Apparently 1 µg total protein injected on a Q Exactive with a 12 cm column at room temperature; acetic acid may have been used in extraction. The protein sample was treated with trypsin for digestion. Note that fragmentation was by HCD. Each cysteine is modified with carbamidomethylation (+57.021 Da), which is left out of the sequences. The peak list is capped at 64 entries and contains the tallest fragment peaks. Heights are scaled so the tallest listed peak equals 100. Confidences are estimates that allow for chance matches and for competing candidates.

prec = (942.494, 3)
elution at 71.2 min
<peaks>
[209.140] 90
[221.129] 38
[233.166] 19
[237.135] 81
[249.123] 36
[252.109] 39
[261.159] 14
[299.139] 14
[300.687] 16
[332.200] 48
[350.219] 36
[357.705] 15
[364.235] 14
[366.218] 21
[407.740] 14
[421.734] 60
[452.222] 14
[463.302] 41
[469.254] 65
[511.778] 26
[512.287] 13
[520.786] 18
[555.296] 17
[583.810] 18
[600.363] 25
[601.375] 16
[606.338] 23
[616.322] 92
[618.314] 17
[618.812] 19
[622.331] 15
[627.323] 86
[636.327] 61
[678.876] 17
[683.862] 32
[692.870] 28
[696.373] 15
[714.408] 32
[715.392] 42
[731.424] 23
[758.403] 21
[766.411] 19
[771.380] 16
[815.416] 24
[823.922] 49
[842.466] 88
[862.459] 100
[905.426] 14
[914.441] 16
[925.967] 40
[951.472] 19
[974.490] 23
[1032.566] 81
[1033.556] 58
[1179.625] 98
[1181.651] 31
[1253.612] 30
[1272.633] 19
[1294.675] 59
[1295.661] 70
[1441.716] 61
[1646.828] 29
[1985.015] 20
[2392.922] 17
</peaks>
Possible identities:
#1 HVLIHNQPTSGSLFDFGLFVFHNAK 99%
PTMs: none
Chemical formula: C133H193N35O34
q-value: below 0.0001
Order not fixed by the main ion series: H1-V2, P8-T9, S10-S12, H22-K25
Peak assignments:
m/z 209.14: a2
m/z 233.17: internal-LF-CO
m/z 237.14: b2
m/z 252.11: internal-HN
m/z 261.16: internal-LF
m/z 300.69: b5++
m/z 350.22: b3
m/z 357.71: b6++
m/z 364.24: internal-LIH
m/z 421.73: b7++
m/z 452.22: y4-NH3
m/z 463.30: b4
m/z 469.25: y4
m/z 511.78: b9-H2O++
m/z 520.79: b9++
m/z 555.30: b10-H2O++
m/z 583.81: b11-H2O++
m/z 600.36: b5
m/z 616.32: y5
m/z 627.32: b12-H2O++
m/z 636.33: b12++
m/z 683.86: b13-H2O++
m/z 692.87: b13++
m/z 714.41: b6
m/z 715.39: y6
m/z 766.41: b14++
m/z 815.42: b15-NH3++
m/z 823.92: b15++
m/z 842.47: b7
m/z 862.46: y7
m/z 925.97: b17++
m/z 1032.57: y9
m/z 1179.63: y10
m/z 1294.68: y11
m/z 1295.66: b23-H2O++
m/z 1441.72: y12
m/z 1646.83: b15